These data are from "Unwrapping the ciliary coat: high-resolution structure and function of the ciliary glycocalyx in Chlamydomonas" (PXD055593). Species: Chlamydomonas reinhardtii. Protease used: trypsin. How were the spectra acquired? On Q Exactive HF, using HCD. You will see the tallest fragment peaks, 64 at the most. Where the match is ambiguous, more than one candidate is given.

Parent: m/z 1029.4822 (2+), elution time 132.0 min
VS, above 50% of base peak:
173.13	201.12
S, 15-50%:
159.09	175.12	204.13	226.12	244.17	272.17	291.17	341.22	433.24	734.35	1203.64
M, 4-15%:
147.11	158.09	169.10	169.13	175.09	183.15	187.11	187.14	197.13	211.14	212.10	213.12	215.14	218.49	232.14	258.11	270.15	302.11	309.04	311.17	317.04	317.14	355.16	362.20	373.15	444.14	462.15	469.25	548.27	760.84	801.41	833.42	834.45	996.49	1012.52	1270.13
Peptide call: SLVSGSDDSTLYVWDAASGK
Chance of being right: 0.99
PTMs: none; Precursor mass error: -4.4 ppm; Cleavages seen: 10 of 19; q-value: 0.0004; Protein match: Uncharacterized protein (CHLRE_08g364000v5, A0A2K3DGQ3); Species: Chlamydomonas reinhardtii; Order taken from the database: S1-L2, V3-L11
Explained peaks: y1 = 147.11 | y2 = 204.13 | y3 = 291.17 | y4 = 362.20 | y5 = 433.24 | y6 = 548.27 | y7 = 734.35 | y8 = 833.42 | y9 = 996.49 | b2 = 201.12 | y2-NH3 = 187.11 | a2 = 173.13 | internal TL-CO = 187.14 | internal TL-H2O = 197.13 | internal TL = 215.14 | internal DAA = 258.11 | internal WD = 302.11 | internal WDA = 373.15 | W immonium = 159.09